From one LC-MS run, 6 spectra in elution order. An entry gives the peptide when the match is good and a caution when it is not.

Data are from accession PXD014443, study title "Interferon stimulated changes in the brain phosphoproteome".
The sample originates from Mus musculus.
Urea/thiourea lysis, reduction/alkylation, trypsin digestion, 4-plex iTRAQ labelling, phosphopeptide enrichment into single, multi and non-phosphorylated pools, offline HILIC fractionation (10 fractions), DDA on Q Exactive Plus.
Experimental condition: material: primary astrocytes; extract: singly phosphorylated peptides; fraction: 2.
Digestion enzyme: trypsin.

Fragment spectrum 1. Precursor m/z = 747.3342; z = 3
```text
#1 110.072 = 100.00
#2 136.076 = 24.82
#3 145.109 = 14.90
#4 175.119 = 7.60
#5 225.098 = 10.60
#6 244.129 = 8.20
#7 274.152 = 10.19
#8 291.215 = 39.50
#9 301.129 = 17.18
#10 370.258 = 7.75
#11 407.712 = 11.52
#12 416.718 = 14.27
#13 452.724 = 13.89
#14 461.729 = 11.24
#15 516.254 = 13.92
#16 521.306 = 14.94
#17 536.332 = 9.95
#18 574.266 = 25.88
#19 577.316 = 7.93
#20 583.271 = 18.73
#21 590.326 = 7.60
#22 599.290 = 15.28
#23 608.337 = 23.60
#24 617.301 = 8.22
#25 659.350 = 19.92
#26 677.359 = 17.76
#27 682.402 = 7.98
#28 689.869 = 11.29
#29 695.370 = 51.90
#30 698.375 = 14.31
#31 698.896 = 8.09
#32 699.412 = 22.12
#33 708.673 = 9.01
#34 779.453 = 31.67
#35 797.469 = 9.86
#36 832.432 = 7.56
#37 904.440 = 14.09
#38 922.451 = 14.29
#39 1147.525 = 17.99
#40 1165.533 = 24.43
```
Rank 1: [+144.1021]-RQQYSDQDY[+79.9663]HSSTEK[+144.1021], low, 55%; [+144.1021]-RQQYS[+79.9663]DQDYHSSTEK[+144.1021], very low, 25%; [+144.1021]-RQQYSDQDYHS[+79.9663]STEK[+144.1021], very low, 15%
Interpreted peaks (top candidate): 110.072: H immonium, 136.076: Y immonium, 145.109: cleaved tag, 225.098: internal HS, 291.215: y1, 407.712: y6-H2O 2+, 416.718: y6 2+, 452.724: b6-H2O 2+, 461.729: b6 2+, 521.306: y3, 574.266: b8-H2O 2+, 583.271: b8 2+, 590.326: y4-H2O, 608.337: y4, 677.359: y5-H2O, 695.370: y5, 832.432: y6, 904.440: b6-H2O, 922.451: b6, 1147.525: b8-H2O, 1165.533: b8

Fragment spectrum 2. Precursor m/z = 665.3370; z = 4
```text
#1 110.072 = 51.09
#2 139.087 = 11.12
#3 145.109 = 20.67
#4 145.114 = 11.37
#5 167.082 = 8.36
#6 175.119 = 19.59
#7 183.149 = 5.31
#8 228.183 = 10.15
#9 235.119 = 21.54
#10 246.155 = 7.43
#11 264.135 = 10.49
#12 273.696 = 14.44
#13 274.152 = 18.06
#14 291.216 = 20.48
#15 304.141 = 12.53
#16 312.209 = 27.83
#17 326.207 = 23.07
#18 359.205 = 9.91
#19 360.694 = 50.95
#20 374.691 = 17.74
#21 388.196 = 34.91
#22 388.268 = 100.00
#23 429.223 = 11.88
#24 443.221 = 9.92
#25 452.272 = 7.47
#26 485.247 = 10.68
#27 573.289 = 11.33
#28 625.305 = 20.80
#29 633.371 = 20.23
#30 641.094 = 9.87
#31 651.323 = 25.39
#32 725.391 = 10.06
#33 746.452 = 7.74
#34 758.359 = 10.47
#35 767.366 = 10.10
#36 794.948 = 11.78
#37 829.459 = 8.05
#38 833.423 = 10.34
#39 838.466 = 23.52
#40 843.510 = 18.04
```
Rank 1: [+144.1021]-ENPPS[+79.9663]PHSNSSGK[+144.1021]QPLSGTPK[+144.1021], very high, 99%
Interpreted peaks: 110.072: H immonium, 145.109: cleaved tag, 235.119: internal PH, 246.155: a1, 274.152: b1, 291.216: y1, 388.196: b2, 388.268: y2, 443.221: b7-H3PO4 2+, 485.247: b3, 633.371: y5, 651.323: b5-H3PO4, 746.452: y6, 794.948: y13 2+, 829.459: y14-H2O 2+, 838.466: y14 2+, 843.510: y7

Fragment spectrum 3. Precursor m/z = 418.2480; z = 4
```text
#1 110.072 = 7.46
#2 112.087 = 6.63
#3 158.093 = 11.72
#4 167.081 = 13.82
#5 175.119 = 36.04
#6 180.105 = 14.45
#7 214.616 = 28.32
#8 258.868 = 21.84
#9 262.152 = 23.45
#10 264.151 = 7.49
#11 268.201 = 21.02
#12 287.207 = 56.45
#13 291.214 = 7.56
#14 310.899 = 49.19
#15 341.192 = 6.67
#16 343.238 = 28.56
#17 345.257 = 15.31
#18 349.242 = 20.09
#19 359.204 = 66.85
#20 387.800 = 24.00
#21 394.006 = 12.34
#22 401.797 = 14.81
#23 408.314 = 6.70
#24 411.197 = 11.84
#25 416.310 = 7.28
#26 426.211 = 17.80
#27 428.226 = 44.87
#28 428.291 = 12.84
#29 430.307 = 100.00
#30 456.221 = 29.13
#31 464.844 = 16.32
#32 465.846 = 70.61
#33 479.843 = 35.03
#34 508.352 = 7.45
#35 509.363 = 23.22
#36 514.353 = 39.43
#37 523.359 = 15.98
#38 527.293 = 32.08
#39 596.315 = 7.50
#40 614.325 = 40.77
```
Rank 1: [+144.1021]-K[+144.1021]K[+144.1021]LGVSVS[+79.9663]PSR, very high, 99%
Interpreted peaks: 112.087: R-NH3 immonium, 158.093: y1-NH3, 175.119: y1, 180.105: y3 2+, 214.616: y4-H3PO4 2+, 262.152: y2, 264.151: y5-H3PO4 2+, 268.201: b3 3+, 287.207: b4 3+, 341.192: y3-H2O, 345.257: b2 2+, 349.242: b6 3+, 359.204: y3, 401.797: b3 2+, 428.226: y4-H3PO4, 430.307: b4 2+, 479.843: b5 2+, 514.353: b6-H2O 2+, 523.359: b6 2+, 527.293: y5-H3PO4, 614.325: y6-H3PO4

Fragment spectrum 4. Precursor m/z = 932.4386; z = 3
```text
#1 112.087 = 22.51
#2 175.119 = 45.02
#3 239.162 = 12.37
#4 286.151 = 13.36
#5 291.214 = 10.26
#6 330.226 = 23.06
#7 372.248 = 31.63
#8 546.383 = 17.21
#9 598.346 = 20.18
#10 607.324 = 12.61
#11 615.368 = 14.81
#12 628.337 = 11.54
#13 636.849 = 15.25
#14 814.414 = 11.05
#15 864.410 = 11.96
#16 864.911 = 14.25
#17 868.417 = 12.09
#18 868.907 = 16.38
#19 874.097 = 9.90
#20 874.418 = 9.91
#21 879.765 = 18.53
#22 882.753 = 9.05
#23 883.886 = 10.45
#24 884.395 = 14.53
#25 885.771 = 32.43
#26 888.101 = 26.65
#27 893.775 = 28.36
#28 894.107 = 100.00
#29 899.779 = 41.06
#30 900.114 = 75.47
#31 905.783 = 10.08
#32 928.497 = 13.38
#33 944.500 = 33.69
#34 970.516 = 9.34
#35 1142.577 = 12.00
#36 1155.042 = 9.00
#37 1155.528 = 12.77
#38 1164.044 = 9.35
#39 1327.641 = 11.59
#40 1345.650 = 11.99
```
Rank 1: [+144.1021]-ARPESERERDGEQS[+79.9663]PNVSLMQR, high, 90%
Interpreted peaks: 112.087: R-NH3 immonium, 175.119: y1, 286.151: y2-NH3, 372.248: b2, 598.346: b4, 628.337: b9 2+, 814.414: b6, 864.410: y15-H3PO4 2+, 864.911: y15-H3PO4 2+ isotope, 899.779: parent-H3PO4 3+, 900.114: parent-H3PO4 3+ isotope, 944.500: y8, 970.516: b7, 1327.641: y12-H3PO4

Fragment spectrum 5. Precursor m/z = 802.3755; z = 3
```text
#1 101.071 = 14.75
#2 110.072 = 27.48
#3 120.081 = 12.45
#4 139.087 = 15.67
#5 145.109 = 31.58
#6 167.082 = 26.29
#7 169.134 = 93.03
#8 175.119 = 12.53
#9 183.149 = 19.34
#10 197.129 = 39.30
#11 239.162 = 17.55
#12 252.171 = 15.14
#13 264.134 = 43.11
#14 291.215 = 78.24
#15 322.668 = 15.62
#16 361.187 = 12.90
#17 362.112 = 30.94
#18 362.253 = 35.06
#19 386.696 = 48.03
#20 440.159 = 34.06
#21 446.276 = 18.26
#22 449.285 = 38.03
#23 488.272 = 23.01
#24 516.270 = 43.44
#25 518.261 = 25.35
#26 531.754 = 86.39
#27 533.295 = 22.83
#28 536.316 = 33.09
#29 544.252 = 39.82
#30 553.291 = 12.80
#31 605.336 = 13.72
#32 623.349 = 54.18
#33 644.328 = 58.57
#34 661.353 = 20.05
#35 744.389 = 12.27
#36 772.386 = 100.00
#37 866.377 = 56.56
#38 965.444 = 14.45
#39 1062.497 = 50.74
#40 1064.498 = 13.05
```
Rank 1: [+144.1021]-YAHQQPPS[+79.9663]PLPVY[+79.9663]SSSAK[+144.1021], very high, 99%
Interpreted peaks: 101.071: Q immonium, 110.072: H immonium, 145.109: cleaved tag, 169.134: internal PV-CO, 197.129: internal PV, 291.215: y1, 322.668: b4 2+, 362.112: internal PPS[+79.9663], 362.253: y2, 386.696: b5 2+, 440.159: internal PVY[+79.9663], 449.285: y3, 488.272: a3, 516.270: b3, 518.261: b8-H3PO4 2+, 531.754: y8 2+, 536.316: y4, 605.336: y5-H2O, 623.349: y5, 644.328: b4, 744.389: a5, 772.386: b5, 866.377: y6, 965.444: y7, 1062.497: y8

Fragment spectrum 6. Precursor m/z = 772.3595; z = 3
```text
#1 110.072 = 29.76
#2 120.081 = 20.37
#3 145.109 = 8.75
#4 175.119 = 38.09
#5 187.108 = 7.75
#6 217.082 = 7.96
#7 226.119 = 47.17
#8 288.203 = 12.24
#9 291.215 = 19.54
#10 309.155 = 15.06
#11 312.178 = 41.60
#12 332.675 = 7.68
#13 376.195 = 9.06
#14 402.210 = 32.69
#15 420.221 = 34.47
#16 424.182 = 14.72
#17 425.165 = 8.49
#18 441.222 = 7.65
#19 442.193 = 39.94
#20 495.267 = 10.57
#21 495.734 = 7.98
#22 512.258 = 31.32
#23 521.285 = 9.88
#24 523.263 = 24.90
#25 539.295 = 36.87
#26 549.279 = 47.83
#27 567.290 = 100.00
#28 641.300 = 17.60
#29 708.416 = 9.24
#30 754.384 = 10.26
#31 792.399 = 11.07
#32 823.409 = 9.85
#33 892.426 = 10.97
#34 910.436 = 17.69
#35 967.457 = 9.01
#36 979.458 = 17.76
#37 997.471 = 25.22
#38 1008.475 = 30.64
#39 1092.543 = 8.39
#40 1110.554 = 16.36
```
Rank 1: [+144.1021]-SSTFPQTDVLSSS[+79.9663]LEAEHR, high, 85%; [+144.1021]-SSTFPQTDVLSS[+79.9663]SLEAEHR, very low, 10%
Interpreted peaks (top candidate): 110.072: H immonium, 120.081: F immonium, 145.109: cleaved tag, 175.119: y1, 217.082: internal TD, 226.119: internal PQ, 312.178: y2, 402.210: b3-H2O, 420.221: b3, 441.222: y3, 442.193: internal PQTD, 512.258: y4, 539.295: a4, 549.279: b4-H2O, 567.290: b4, 641.300: y5, 754.384: y6, 792.399: b6, 823.409: y7-H3PO4, 910.436: y8-H3PO4, 997.471: y9-H3PO4, 1008.475: b8, 1110.554: y10-H3PO4